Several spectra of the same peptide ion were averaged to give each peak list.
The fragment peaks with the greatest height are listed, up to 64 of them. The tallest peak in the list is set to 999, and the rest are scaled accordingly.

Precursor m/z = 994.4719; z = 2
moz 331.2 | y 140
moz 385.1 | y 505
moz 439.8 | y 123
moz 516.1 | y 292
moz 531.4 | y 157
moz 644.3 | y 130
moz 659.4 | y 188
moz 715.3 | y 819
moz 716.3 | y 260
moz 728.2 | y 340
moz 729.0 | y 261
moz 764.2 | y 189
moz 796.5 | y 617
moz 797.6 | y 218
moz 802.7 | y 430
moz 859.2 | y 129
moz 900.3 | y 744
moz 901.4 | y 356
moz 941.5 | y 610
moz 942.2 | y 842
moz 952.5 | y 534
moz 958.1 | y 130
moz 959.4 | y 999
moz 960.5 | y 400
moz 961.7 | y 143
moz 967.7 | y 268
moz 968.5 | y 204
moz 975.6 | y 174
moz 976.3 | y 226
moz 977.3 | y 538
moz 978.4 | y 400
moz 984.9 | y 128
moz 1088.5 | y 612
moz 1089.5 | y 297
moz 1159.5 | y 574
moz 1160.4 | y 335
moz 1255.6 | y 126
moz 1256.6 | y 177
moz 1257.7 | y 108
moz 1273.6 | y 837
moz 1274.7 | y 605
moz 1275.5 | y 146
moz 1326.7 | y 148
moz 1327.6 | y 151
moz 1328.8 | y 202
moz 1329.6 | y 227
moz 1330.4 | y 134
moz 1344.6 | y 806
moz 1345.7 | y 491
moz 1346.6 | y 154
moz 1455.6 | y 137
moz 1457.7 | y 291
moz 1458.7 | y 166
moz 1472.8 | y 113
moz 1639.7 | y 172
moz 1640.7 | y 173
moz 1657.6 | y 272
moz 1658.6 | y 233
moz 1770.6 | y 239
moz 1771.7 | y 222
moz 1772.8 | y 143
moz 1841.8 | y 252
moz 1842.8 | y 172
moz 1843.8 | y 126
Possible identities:
1. Q[-17.0265]C[+57.0215]IMQANAEYHQSILAK, 0.99
Modifications: cyclisation to pyroglutamate on Q1 and carbamidomethylation on C2 | Chemical formula: C85H134N24O27S2 | Share of listed intensity explained: 69% | Bond coverage: 14 of 16 | Residues the ladder does not order: Q1-C2, S13-I14
Annotated peaks: 331.2 [y3]; 385.1 [b3]; 516.1 [b4]; 531.4 [y5]; 644.3 [b5]; 659.4 [y6]; 715.3 [b6]; 716.3 [b6 isotope]; 796.5 [y7]; 797.6 [y7 isotope]; 802.7 [y14++]; 859.2 [y15++]; 900.3 [b8]; 901.4 [b8 isotope]; 959.4 [y8]; 960.5 [y8 isotope]; 1088.5 [y9]; 1089.5 [y9 isotope]; 1159.5 [y10]; 1160.4 [y10 isotope]; 1255.6 [y11-H2O]; 1256.6 [y11-NH3]; 1257.7 [y11-NH3 isotope]; 1273.6 [y11]; 1274.7 [y11 isotope]; 1326.7 [y12-H2O]; 1327.6 [y12-NH3]; 1329.6 [b11]; 1330.4 [b11 isotope]; 1344.6 [y12]; 1345.7 [y12 isotope]; 1455.6 [y13-NH3]; 1472.8 [y13]; 1639.7 [b14-H2O]; 1640.7 [b14-H2O isotope]; 1657.6 [b14]; 1658.6 [b14 isotope]; 1770.6 [b15]; 1771.7 [b15 isotope]; 1841.8 [b16]; 1842.8 [b16 isotope]

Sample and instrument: Sample species: Rattus norvegicus. Fragmentation by CID. Fragments were measured at unit resolution, so match them within 0.5 m/z.